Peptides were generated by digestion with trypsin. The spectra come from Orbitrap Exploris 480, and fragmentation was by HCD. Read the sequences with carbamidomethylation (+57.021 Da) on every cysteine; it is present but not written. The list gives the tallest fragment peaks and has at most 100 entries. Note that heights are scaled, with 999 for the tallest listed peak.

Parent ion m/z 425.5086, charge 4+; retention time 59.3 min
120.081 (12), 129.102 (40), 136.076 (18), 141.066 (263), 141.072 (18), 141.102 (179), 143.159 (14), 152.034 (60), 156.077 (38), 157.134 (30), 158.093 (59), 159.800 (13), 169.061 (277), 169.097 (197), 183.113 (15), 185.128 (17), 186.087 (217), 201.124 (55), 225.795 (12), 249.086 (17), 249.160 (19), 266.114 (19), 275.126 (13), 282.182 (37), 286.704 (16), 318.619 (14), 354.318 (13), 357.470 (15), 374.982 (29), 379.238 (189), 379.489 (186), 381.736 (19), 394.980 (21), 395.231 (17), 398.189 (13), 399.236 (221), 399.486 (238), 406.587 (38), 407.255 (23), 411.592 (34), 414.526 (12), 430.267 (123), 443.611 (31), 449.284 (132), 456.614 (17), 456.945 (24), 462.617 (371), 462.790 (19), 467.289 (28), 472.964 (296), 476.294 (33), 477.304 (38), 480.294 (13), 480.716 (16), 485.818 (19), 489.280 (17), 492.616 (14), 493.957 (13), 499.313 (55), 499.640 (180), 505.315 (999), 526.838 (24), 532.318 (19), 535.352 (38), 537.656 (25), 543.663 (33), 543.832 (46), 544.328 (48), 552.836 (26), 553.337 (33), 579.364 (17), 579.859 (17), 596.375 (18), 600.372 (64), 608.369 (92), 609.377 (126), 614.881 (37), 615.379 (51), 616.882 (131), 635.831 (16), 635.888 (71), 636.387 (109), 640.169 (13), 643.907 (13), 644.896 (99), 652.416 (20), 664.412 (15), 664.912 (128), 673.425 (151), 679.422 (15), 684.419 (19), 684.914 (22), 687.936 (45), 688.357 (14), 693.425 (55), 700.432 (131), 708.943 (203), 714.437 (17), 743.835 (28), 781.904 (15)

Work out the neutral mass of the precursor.
Result 1698.005 Da; calc: (m/z − 1.00728) × 4.

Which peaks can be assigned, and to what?
  286.704 y(4)²⁺
  485.818 y(7)²⁺
  535.352 y(8)²⁺
  616.882 y(9)²⁺
  411.592 y(9)³⁺
  673.425 y(10)²⁺
  449.284 y(10)³⁺
  708.943 y(11)²⁺
  472.964 y(11)³⁺
  505.315 y(12)³⁺
  379.238 y(12)⁴⁺
  186.087 b(2)
  129.102 y(1)-H2O
  684.419 y(5)-NH3
  477.304 y(7)-NH3²⁺
  526.838 y(8)-NH3²⁺
  608.369 y(9)-NH3²⁺
  664.912 y(10)-NH3²⁺
  700.432 y(11)-NH3²⁺
  169.061 b(2)-NH3
  266.114 b(3)-NH3
  158.093 a(2)
  141.102 internal PA-CO
  157.134 internal AL-CO
  169.097 internal PA
  185.128 internal AL
  282.182 internal PAL
  399.236 internal LRE
  136.076 Imm-Y
  379.489 y(12)⁴⁺ 13C

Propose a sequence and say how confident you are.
{"ANPALYVLRERIRK": 0.99}